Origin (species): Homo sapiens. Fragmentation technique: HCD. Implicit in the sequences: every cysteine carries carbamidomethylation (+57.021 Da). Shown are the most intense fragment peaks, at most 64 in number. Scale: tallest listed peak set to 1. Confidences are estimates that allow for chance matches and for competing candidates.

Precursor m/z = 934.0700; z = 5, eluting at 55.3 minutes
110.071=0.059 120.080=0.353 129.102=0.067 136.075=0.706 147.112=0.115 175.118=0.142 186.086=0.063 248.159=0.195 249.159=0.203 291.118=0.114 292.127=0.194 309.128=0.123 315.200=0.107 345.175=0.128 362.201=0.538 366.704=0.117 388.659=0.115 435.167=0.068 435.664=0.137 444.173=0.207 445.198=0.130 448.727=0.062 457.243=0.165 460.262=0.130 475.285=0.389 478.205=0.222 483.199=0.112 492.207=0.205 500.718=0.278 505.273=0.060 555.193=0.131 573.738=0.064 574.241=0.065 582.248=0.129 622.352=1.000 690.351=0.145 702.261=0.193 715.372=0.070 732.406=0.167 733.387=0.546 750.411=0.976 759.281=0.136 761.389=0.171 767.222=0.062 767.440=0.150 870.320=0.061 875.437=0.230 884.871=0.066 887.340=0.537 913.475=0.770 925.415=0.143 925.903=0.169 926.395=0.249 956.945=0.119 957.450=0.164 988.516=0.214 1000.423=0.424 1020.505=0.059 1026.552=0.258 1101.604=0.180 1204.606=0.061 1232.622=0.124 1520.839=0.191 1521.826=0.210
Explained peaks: y1 = 147.112, y2 = 248.159, y3 = 362.201, y4 = 475.285, y5 = 622.352, y6 = 750.411, y7 = 913.475, y7^2 = 457.243, y8 = 1026.552, y16^2 = 956.945, y1-18 = 129.102, y3-17 = 345.175, y6-18 = 732.406, y6-17 = 733.387, y6-18^2 = 366.704, y7-17^2 = 448.727, y8-17^2 = 505.273, GQ internal = 186.086, YQ internal = 292.127, GNH internal = 309.128, imm. H = 110.071, imm. F = 120.080, imm. Y = 136.075, y16^2 isotope = 957.450
Possible identities:
- DETERQRKFSIFEEKVFSVNGARGNHMDFGQLYQFLNTK, probability 0.90
Precursor error: +6.7 ppm
Share of listed intensity explained: 53%
Cleavages seen: 9 of 38
Protein's organism: Homo sapiens
Neutral mass: 4665.314 Da